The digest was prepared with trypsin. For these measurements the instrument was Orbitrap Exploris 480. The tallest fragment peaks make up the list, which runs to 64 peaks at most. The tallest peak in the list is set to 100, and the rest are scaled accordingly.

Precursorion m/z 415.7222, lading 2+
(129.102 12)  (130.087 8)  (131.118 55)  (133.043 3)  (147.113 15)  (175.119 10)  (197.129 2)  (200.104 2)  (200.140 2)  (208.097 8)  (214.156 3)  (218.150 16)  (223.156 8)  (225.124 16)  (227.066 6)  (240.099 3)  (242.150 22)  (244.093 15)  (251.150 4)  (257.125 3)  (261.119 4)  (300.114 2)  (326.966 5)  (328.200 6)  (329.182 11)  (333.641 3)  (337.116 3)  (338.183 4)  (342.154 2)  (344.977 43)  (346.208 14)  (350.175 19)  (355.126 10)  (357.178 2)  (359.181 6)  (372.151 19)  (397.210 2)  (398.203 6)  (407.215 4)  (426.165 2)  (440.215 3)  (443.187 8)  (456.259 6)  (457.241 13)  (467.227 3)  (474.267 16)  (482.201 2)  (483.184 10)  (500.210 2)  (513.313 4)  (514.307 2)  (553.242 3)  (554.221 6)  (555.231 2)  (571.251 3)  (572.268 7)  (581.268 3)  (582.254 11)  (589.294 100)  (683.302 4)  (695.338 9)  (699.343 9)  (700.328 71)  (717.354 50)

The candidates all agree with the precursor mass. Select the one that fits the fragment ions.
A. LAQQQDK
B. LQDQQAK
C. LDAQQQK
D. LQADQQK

Answer: B

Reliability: 99%
Assigned peaks:
147.11  y1
218.15  y2
346.21  y3
474.27  y4
589.29  y5
717.35  y6
359.18  y6 2+
242.15  b2
357.18  b3
129.10  y1-H2O
130.09  y1-NH3
200.14  y2-H2O
328.20  y3-H2O
456.26  y4-H2O
457.24  y4-NH3
572.27  y5-NH3
699.34  y6-H2O
700.33  y6-NH3
350.18  y6-H2O 2+
225.12  b2-NH3
467.23  b4-H2O
214.16  a2
329.18  a3
200.10  int QA
244.09  int QD
257.13  int QQ
372.15  int QDQ
443.19  int DQQA
500.21  int QDQQ